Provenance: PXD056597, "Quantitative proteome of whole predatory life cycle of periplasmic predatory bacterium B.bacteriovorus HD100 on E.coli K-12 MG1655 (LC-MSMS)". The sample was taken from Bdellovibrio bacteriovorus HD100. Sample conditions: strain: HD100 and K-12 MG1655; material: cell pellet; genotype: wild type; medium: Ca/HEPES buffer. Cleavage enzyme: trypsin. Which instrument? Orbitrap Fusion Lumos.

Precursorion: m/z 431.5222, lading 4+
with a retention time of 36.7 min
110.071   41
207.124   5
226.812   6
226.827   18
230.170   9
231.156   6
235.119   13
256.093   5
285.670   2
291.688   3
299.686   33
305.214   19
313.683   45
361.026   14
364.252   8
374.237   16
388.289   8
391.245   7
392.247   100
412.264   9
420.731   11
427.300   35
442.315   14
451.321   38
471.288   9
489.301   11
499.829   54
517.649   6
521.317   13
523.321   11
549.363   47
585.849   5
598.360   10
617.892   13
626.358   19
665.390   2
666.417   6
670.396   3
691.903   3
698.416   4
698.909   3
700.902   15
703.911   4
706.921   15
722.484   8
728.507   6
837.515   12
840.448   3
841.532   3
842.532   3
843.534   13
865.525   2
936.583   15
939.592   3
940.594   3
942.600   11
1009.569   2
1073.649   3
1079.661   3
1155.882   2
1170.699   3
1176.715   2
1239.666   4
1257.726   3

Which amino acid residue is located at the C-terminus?
K = lysine.

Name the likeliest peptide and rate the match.
[TMTpro]-SPHVDK[TMTpro]K[TMTpro] - 0.99

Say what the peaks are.
110.071: imm H
207.124: int(PH-CO)
235.119: int(PH)
305.214: whole tag
313.683: b_3 2+
364.252: a_1
392.247: b_1
412.264: y_5 3+
420.731: b_5 2+
442.315: y_2 2+
451.321: y_1
471.288: b_2-H2O
489.301: b_2
499.829: y_3 2+
549.363: y_4 2+
598.360: a_3
617.892: y_5 2+
626.358: b_3
666.417: y_6 2+
840.448: b_5

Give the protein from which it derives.
Small ribosomal subunit protein uS10 (rpsJ, Q6MJ14), residues 54 to 60.